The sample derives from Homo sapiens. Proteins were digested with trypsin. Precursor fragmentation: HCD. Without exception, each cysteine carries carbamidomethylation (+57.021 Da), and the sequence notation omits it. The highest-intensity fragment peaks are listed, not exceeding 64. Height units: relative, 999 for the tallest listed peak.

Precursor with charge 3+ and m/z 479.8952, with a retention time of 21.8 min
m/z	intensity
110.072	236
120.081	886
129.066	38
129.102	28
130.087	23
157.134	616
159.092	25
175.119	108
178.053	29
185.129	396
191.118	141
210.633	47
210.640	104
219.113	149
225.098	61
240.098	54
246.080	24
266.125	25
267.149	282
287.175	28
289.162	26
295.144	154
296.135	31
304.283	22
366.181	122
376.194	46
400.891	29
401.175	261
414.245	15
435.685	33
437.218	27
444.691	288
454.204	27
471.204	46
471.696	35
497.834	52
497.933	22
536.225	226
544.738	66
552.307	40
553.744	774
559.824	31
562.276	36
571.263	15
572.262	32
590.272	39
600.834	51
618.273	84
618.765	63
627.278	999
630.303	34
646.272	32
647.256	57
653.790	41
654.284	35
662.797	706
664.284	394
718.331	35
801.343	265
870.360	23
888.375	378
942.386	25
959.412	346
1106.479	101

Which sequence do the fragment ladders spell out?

For precursor m/z 479.8952 and charge 3+: neutral mass 1436.664 Da.

y series, C-terminal residue first, counted from water plus a proton (19.018):
y1 175.119: +156.101 = R
y2 289.162: +114.043 = N
y3 376.194: +87.032 = S
y4 536.225: +160.031 = C(+57.02)
y5 664.284: +128.059 = Q
y6 801.343: +137.059 = H
y7 888.375: +87.032 = S
y8 959.412: +71.037 = A
y9 1106.479: +147.067 = F
How far from the last y ion to MH+? 331.19 = a gap that this step does not resolve

Reading, N- to C-terminus: <331.19>FASHQCSNR (unresolved stretches are given as masses).

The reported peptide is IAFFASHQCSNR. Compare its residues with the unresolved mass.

331.19 = IAF (calculated 331.190)
Its calculated mass is 1436.662 Da, and the precursor gives 1436.664.

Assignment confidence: confident
Annotation: 110.072 [Imm-H] | 120.081 [Imm-F] | 157.134 [a2] | 175.119 [y1] | 185.129 [b2] | 191.118 [int. AF-28] | 219.113 [int. AF] | 225.098 [int. SH] | 266.125 [int. HQ] | 267.149 [int. FF-28] | 289.162 [y2] | 295.144 [int. FF] | 296.135 [int. ASH] | 366.181 [int. AFF] | 376.194 [y3] | 401.175 [y6^2+] | 435.685 [y7-18^2+] | 437.218 [int. AFFA] | 444.691 [y7^2+] | 471.204 [y8-18^2+] | 471.696 [y8-17^2+] | 536.225 [y4] | 544.738 [y9-18^2+] | 553.744 [y9^2+] | 618.273 [y10-18^2+] | 618.765 [y10-17^2+] | 627.278 [y10^2+] | 646.272 [y5-18] | 647.256 [y5-17] | 653.790 [y11-18^2+] | 654.284 [y11-17^2+] | 662.797 [y11^2+] | 664.284 [y5] | 801.343 [y6] | 870.360 [y7-18] | 888.375 [y7] | 942.386 [y8-17] | 959.412 [y8] | 1106.479 [y9]